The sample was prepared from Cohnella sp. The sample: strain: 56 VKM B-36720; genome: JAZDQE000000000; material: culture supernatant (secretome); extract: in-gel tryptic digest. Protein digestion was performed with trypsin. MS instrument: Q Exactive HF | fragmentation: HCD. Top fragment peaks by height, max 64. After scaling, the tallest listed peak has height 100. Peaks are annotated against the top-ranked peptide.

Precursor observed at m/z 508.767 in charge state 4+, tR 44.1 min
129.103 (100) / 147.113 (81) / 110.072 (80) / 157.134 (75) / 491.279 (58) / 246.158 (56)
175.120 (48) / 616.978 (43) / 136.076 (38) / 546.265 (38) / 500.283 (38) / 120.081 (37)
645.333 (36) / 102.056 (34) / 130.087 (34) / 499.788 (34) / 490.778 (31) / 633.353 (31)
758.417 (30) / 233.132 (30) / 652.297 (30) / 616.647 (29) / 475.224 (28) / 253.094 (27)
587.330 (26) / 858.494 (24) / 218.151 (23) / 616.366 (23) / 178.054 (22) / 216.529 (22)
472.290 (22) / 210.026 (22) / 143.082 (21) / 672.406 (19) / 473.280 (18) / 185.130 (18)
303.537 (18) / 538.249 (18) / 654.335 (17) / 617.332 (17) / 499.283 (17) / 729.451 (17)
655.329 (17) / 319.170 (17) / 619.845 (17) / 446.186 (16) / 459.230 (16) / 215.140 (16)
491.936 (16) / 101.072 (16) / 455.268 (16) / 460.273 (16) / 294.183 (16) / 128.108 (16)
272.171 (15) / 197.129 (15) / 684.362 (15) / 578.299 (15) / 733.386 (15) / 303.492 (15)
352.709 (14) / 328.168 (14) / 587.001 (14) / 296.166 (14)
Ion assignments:
m/z 147.113: y1 +K
m/z 218.151: y2 +A
m/z 460.273: y4 +EL
m/z 616.366: y6 +GV
m/z 729.451: y7 +I
m/z 858.494: y8 +E
m/z 619.845: y12++
m/z 684.362: y13++ +E
m/z 578.299: y16+++ +HEV
m/z 616.647: y17+++ +D
m/z 654.335: y18+++ +L
m/z 185.130: b2 +AL
m/z 538.249: b10++
m/z 652.297: b12++ +VE
m/z 129.103: y1-H2O
m/z 130.087: y1-NH3
m/z 157.134: a2
m/z 102.056: imm(E)
m/z 110.072: imm(H)
m/z 616.978: y17+++ isotope
Match: ALDHEVEGSHVEIGVELAK (prob. 99%)
Theoretical neutral mass: 2031.0273 Da | Backbone bonds with an ion: 12 of 18 | Order not shown by the fragments: H4-V6, G8-H10, G14-V15, E16-L17